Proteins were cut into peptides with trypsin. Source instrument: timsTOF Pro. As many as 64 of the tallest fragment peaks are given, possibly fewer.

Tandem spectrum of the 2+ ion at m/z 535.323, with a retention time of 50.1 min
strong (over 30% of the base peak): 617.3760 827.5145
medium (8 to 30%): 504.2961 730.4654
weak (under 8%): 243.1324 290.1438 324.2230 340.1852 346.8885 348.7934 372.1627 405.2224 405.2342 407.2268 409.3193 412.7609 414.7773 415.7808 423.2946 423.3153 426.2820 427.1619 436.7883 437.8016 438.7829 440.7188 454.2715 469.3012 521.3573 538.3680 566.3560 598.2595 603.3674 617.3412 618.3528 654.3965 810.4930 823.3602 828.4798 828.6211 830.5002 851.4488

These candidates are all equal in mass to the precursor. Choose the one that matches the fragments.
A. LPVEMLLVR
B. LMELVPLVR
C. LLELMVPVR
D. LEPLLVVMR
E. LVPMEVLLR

The answer is D.

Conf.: 0.99
Labelled peaks:
y(7): 827.51
y(5): 617.38
y(6): 730.47
y(4): 504.30
y(3): 405.22
internal-PLLV: 423.29
b(2): 243.13
b(3): 340.19
b(5): 566.36
y(7)-NH3: 810.49